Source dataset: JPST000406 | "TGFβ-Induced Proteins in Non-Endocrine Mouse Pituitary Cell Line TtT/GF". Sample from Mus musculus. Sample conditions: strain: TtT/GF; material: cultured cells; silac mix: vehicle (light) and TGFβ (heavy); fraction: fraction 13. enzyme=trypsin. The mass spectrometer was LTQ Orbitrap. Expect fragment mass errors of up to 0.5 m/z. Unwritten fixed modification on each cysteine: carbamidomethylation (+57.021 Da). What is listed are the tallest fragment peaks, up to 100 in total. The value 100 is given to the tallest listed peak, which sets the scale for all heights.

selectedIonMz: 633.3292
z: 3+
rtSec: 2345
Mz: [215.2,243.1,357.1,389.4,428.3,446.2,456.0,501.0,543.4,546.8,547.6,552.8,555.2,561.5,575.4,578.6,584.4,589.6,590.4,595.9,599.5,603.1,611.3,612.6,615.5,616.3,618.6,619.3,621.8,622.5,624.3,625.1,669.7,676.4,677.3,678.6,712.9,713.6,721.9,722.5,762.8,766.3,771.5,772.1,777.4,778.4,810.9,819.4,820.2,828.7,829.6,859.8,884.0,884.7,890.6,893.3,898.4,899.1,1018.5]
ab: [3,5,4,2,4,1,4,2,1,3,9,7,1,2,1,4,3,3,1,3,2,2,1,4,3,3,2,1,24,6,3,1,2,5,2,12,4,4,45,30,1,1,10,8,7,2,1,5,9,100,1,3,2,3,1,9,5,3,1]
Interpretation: LENVSLSHQLTETQHR[+6.0201]
Conf.: 99%
Modified residues: a heavy SILAC label on R16
Elemental formula: C73[13C]6H130N26O28
Theoretical neutral mass: 1896.9749 Da
Precursor error: -4.8 ppm
Bond coverage: 8 of 15
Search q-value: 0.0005
Protein match: Golgin subfamily A member 3 (Golga3, P55937)
Organism: Mus musculus
Precursor neutral mass: 1896.966 Da
Order taken from the database: S7-H8, Q9-L10, T11-R16
Ions assigned: y6 (777.4) | y8 (1018.5) | y10^2 (621.8) | y11^2 (678.6) | y12^2 (721.9) | y13^2 (771.5) | y14^2 (828.7) | y15^2 (893.3) | b2 (243.1) | b3 (357.1) | y12-H2O^2 (712.9) | y14-H2O^2 (819.4) | y14-NH3^2 (820.2) | a2 (215.2) | y6 13C (778.4)